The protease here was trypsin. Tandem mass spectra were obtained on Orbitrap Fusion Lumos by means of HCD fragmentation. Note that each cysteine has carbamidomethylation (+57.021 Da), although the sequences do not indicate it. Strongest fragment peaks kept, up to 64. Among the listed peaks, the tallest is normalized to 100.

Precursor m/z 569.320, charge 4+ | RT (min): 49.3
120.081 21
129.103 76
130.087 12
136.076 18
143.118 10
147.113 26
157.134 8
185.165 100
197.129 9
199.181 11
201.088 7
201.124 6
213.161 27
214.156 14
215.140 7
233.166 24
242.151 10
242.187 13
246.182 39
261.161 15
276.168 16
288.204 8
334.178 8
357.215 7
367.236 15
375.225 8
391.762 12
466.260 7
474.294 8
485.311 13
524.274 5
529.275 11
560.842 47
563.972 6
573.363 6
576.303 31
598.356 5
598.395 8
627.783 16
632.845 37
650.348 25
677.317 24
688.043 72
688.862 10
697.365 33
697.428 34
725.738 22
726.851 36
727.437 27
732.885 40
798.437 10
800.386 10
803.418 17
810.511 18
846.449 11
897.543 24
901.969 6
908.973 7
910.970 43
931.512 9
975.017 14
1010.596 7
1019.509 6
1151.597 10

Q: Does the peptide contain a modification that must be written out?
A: No reportable modification.

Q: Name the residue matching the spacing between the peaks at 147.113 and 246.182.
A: The match is valine (V): gap 99.069, residue mass 99.068.

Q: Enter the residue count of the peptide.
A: Residues: 20.

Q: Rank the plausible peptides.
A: VILKENIAELGYKDDVVEVK
P(correct): 0.99

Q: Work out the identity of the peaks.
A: 129.103 = y1-H2O; 130.087 = y1-NH3; 136.076 = imm Y; 147.113 = y1; 185.165 = a2; 201.088 = internal-AE; 213.161 = b2; 242.187 = internal-LK; 246.182 = y2; 334.178 = internal-LGY; 357.215 = y3-H2O; 375.225 = y3; 466.260 = y8 2+; 474.294 = y4; 573.363 = y5; 576.303 = y10 2+; 632.845 = y11 2+; 650.348 = y17 3+; 688.043 = y18 3+; 697.365 = y12 2+; 697.428 = b6; 725.738 = y19 3+; 732.885 = y13 2+; 803.418 = y7; 810.511 = b7; 846.449 = y15 2+; 901.969 = y16-H2O 2+; 910.970 = y16 2+; 931.512 = y8; 975.017 = y17 2+; 1010.596 = b9; 1151.597 = y10